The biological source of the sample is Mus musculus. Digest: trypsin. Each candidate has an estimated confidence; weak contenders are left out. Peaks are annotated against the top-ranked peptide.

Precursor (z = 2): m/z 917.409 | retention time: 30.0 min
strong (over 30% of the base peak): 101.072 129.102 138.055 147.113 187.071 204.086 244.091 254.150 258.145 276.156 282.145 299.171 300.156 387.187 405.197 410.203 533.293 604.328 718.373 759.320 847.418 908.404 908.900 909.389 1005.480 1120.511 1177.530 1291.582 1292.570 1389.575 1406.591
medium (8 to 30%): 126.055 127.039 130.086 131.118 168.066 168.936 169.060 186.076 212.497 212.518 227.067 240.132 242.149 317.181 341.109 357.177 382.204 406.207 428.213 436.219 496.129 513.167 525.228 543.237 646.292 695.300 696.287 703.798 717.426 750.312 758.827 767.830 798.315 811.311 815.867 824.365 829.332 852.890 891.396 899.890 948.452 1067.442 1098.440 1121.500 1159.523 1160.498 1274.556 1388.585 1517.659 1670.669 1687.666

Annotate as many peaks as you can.
y1 (147.11), y2 (276.16), y3 (405.20), y4 (533.29), y5 (604.33), y6 (718.37), y7 (847.42), y8 (948.45), y9 (1005.48), y10 (1120.51), y11 (1177.53), y12 (1291.58), y12(2+) (646.29), y13 (1406.59), y13(2+) (703.80), y14(2+) (767.83), y15(2+) (824.37), y16(2+) (852.89), b2 (187.07), b3 (300.16), b4 (428.21), b5 (543.24), b8 (829.33), y1-H2O (129.10), y1-NH3 (130.09), y2-H2O (258.15), y3-H2O (387.19), y11-H2O (1159.52), y11-NH3 (1160.50), y12-NH3 (1274.56), y13-H2O (1388.59), y13-NH3 (1389.58), y13-NH3(2+) (695.30), y14-NH3 (1517.66), y14-H2O(2+) (758.83), y14-NH3(2+) (759.32), y15-NH3(2+) (815.87), b2-H2O (169.06), b3-H2O (282.15), b4-H2O (410.20), b5-H2O (525.23), b7-H2O (696.29), b8-H2O (811.31), b11-H2O (1098.44), b16-NH3 (1670.67), parent-H2O(2+) (908.40), parent-NH3(2+) (908.90), int. LQ (242.15), int. QD (244.09), int. GLQ (299.17), int. LQD (357.18), Imm-Q (101.07)

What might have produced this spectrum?
EGLQDNGDGTENAKEEK (confident)

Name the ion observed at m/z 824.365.
Assignment for m/z 824.365: y15(2+), i.e. the last 15 residues (LQDNGDGTENAKEEK), charge 2+.

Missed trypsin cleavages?
The sequence shows 1: after K14.

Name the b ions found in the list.
b2, b3, b4, b5 and b8.